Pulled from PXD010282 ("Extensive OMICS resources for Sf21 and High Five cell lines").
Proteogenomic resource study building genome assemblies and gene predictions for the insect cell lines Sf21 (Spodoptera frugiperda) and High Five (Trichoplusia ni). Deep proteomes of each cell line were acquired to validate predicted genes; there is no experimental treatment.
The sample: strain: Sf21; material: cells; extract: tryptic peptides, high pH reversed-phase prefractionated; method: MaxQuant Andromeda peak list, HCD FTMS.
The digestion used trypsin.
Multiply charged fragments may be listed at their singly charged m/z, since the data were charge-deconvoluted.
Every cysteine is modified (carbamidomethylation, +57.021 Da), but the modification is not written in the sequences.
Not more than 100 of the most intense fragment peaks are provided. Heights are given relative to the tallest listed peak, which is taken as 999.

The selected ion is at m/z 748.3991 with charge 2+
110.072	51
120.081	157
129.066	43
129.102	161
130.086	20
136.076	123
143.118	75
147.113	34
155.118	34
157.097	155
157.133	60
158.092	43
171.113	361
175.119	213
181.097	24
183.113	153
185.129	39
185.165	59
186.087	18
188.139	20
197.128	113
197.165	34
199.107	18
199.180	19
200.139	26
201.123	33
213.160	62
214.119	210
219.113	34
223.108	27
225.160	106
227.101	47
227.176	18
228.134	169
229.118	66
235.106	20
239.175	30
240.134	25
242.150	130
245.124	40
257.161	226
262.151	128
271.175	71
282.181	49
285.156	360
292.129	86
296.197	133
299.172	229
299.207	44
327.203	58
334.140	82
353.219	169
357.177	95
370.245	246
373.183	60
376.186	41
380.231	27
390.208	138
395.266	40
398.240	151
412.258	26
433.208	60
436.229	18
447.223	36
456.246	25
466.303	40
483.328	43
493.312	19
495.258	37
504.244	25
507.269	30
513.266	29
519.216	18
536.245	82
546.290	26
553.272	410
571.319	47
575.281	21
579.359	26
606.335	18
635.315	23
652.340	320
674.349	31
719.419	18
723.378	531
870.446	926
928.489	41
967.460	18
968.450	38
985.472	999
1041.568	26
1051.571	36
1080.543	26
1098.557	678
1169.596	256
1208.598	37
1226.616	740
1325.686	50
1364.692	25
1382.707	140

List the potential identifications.
IGVGALDFAVYQSR
Chance of being right: 99%

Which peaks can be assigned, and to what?
175.119 is y1; 262.151 is y2; 390.208 is y3; 553.272 is y4; 652.340 is y5; 723.378 is y6; 870.446 is y7; 985.472 is y8; 1098.557 is y9; 1169.596 is y10; 1226.616 is y11; 1325.686 is y12; 1382.707 is y13; 171.113 is b2; 327.203 is b4; 398.240 is b5; 158.092 is y1-NH3; 245.124 is y2-NH3; 373.183 is y3-NH3; 536.245 is y4-NH3; 635.315 is y5-NH3; 967.460 is y8-H2O; 968.450 is y8-NH3; 1080.543 is y9-H2O; 1208.598 is y11-H2O; 1364.692 is y13-H2O; 380.231 is b5-H2O; 493.312 is b6-H2O; 143.118 is a2; 299.207 is a4; 370.245 is a5; 129.066 is internal GA; 129.102 is internal GV-CO; 157.097 is internal GV; 157.133 is internal AL-CO; 185.129 is internal AL; 201.123 is internal LD-CO; 214.119 is internal GVG; 219.113 is internal FA; 228.134 is internal VGA; 229.118 is internal LD; 242.150 is internal GAL; 285.156 is internal GVGA; 292.129 is internal YQ; 334.140 is internal DFA; 357.177 is internal GALD; 376.186 is internal LDF; 433.208 is internal DFAV; 447.223 is internal ALDF; 120.081 is Imm-F; 136.076 is Imm-Y

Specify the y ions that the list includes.
y1, y2, y3, y4, y5, y6, y7, y8, y9, y10, y11, y12 and y13.

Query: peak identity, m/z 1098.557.
Assignment for m/z 1098.557: y9, i.e. the last 9 residues (LDFAVYQSR), charge 1+.

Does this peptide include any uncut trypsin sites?
None were missed.